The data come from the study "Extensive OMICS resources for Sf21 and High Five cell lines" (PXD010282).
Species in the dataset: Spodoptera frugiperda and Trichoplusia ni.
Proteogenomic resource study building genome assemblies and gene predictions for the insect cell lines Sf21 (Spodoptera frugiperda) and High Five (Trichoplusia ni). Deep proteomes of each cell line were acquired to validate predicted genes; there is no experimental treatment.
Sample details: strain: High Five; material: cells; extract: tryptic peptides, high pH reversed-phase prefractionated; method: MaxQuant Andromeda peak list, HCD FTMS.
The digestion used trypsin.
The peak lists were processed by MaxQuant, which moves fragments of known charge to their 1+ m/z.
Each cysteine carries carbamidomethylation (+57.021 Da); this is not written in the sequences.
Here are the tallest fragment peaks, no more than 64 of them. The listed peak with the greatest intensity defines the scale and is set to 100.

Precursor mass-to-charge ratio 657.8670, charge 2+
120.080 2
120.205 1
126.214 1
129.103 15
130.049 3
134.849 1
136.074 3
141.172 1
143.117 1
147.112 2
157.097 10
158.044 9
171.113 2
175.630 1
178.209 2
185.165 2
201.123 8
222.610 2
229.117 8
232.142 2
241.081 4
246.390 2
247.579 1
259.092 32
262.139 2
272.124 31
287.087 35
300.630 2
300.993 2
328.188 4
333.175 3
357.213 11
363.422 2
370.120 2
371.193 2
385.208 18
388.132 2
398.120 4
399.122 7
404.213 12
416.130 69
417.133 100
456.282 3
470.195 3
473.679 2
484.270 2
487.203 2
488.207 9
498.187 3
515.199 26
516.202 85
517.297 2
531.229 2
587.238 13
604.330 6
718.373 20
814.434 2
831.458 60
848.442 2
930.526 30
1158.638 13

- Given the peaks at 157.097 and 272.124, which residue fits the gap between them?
  The observed gap, 115.027, agrees with the residue mass of aspartate (D), 115.027.

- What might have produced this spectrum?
  1. GVDLVLNSLAADK (confident, 99%)

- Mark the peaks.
  129.10 a2 | 147.11 y1 | 157.10 b2 | 262.14 y2 | 272.12 b3 | 328.19 int VDL | 333.18 y3 | 357.21 a4 | 371.19 int LAAD | 385.21 b4 | 404.21 y4 | 456.28 a5 | 484.27 b5 | 517.30 y5 | 604.33 y6 | 718.37 y7 | 814.43 y8-NH3 | 831.46 y8 | 930.53 y9 | 1158.64 y11